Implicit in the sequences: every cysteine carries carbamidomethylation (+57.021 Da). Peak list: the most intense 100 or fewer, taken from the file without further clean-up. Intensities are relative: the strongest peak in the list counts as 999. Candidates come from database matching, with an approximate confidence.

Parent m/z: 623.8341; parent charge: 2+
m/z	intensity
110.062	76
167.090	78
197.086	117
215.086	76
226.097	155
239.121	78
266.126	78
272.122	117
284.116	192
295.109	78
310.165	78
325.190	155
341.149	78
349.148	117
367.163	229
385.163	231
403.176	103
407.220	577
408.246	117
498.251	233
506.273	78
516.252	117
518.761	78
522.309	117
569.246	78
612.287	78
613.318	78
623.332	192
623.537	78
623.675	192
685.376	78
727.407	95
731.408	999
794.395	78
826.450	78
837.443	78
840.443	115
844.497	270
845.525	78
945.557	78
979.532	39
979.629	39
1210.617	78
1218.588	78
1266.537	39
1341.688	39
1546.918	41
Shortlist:
  [Acetyl]-ATSTLPQVPYK | 0.99
Mods: acetylation on the N-terminus; Chemical formula: C57H91N13O18; Intensity explained: 53%; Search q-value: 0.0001; Neutral mass: 1245.654 Da; Order not shown by the fragments: A1-S3, Q7-V8, Y10-K11
Peak annotations:
  310.165 y2 +YK
  407.220 y3 +P
  731.408 y6 +PQV
  844.497 y7 +L
  945.557 y8 +T
  403.176 b4
  516.252 b5 +L
  613.318 b6 +P
  840.443 b8 +QV
  197.086 b2-H2O
  284.116 b3-H2O
  385.163 b4-H2O
  498.251 b5-H2O
  325.190 int(PQV)

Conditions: Enzyme: trypsin.